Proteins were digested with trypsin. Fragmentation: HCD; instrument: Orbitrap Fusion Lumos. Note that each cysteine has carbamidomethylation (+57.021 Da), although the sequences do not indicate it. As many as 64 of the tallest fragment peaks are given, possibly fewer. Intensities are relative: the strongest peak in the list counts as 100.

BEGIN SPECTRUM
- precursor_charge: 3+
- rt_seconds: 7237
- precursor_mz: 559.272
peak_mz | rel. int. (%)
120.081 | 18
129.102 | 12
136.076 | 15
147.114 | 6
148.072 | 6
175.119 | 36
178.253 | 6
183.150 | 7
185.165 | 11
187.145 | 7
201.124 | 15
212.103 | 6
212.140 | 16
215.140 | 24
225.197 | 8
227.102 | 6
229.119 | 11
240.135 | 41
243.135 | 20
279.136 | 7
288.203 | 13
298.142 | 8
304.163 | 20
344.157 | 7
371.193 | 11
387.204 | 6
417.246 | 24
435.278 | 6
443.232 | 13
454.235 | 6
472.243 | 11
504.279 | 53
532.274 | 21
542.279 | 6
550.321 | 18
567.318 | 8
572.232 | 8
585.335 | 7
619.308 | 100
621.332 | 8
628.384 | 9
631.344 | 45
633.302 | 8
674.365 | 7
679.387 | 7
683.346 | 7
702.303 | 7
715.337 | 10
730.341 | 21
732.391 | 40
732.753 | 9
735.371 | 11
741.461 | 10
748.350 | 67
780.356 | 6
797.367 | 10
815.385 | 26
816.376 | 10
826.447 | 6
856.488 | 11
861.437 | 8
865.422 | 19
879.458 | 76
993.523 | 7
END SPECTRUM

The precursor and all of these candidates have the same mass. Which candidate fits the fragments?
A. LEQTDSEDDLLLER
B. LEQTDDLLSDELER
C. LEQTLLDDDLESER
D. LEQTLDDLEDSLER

LEQTLDDLEDSLER, labeled D. How many b and y ions does each candidate match? 6 for A, 10 for B, 7 for C and 12 for D.

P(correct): 99%
Identified fragments:
- 175.119: y(1)
- 201.124: int SL
- 215.140: a(2)
- 229.119: int LD
- 243.135: b(2)
- 304.163: y(2)
- 371.193: b(3)
- 417.246: y(3)
- 454.235: b(4)-H2O
- 472.243: b(4)
- 504.279: y(4)
- 567.318: b(5)-H2O
- 585.335: b(5)
- 619.308: y(5)
- 730.341: y(6)-H2O
- 748.350: y(6)
- 797.367: b(7)-H2O
- 815.385: b(7)
- 861.437: y(7)